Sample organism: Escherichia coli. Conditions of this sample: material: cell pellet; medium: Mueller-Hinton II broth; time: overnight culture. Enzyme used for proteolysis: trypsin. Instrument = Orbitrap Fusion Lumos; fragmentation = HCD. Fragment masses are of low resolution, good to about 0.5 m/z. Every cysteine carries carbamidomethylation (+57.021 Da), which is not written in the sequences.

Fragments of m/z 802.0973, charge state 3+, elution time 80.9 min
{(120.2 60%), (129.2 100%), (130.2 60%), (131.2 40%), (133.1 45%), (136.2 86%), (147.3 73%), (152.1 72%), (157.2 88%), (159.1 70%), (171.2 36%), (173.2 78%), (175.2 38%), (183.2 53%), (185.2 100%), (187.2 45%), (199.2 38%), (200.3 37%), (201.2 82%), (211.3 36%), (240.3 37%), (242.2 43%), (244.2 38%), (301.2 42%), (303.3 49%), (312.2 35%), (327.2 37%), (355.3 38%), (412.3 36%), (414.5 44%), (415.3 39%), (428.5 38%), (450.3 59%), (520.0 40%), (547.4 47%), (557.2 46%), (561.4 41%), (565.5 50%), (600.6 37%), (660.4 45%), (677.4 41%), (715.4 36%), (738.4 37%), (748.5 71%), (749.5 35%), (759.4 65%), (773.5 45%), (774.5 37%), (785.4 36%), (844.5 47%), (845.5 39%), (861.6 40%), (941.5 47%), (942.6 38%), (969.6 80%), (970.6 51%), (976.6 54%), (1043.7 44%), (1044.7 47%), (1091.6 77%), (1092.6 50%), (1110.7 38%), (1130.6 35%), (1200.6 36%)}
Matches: {"IAGYRPTPLCALDDLANLFGVK": "99%"}
Mods: only the fixed ones
Molecular formula: C109H174N28O31S
Calculated mass: 2403.2621 Da
Error: +3.3 ppm
Matched intensity: 43%
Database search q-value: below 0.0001
Source protein: Diaminopropionate ammonia-lyase (ygeX, P66901)
Location: 39-60
Neutral mass: 2403.270 Da
Residues whose order the peaks leave open: I1-A2, Y4-R5, P6-T7, P8-L9, N17-L18, G20-V21
Peak assignments: y1 at 147.3 | y3 at 303.3 | y4 at 450.3 | y6 at 677.4 | y7 at 748.5 | y8 at 861.6 | y9 at 976.6 | y10 at 1091.6 | y20²⁺ at 1110.7 | b2 at 185.2 | b3 at 242.2 | b5 at 561.4 | b7 at 759.4 | b9 at 969.6 | b10²⁺ at 565.5 | b11 at 1200.6 | y1-H2O at 129.2 | a2 at 157.2 | imm(F) at 120.2 | imm(Y) at 136.2 | y7+i at 749.5 | b9+i at 970.6 | y10+i at 1092.6